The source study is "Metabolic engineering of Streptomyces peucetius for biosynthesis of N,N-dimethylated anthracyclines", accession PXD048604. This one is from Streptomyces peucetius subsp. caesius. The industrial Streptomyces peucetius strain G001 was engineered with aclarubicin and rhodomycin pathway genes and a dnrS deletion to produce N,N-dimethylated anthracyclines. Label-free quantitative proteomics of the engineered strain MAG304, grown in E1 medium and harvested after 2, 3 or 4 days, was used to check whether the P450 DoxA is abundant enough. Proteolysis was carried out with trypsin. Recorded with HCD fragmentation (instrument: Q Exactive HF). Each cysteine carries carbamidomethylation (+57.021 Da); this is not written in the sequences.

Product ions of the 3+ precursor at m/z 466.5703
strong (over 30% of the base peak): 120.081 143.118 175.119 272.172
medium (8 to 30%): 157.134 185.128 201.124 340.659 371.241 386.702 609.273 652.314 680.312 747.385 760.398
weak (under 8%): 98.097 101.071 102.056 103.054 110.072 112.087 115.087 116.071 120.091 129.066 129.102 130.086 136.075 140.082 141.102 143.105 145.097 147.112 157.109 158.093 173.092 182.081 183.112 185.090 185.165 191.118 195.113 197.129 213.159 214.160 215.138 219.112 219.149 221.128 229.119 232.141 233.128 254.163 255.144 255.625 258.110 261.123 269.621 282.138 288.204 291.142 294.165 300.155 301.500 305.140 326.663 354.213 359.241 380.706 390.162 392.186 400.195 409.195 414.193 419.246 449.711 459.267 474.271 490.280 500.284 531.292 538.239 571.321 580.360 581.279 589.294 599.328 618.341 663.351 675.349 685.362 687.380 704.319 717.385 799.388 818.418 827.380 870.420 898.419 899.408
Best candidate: HRDEAAFAIDPR, probability 0.99
Mods: none; Elemental formula: C60H92N20O19; Calculated monoisotopic mass: 1396.6848 Da; Precursor error: +3.1 ppm; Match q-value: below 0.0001; Species: Streptomyces peucetius; Order taken from the database: H1-R2, I9-D10
What each peak is: 102.056 imm. E | 110.072 imm. H | 112.087 imm. R-NH3 | 120.081 imm. F | 157.109 y1-H2O | 157.134 internal-AI-CO | 158.093 y1-NH3 | 175.119 y1 | 185.128 internal-AI | 191.118 internal-AF-CO | 201.124 internal-ID-CO | 219.112 internal-AF | 229.119 internal-ID | 254.163 y2-H2O | 255.144 y2-NH3 | 269.621 b4++ | 272.172 y2 | 294.165 b2 | 300.155 internal-AID | 305.140 b5++ | 340.659 b6++ | 386.702 y7-NH3++ | 409.195 b3 | 414.193 b7++ | 449.711 b8++ | 500.284 y4 | 538.239 b4 | 571.321 y5 | 581.279 a5 | 609.273 b5 | 652.314 a6 | 680.312 b6 | 799.388 a7 | 827.380 b7 | 870.420 a8 | 898.419 b8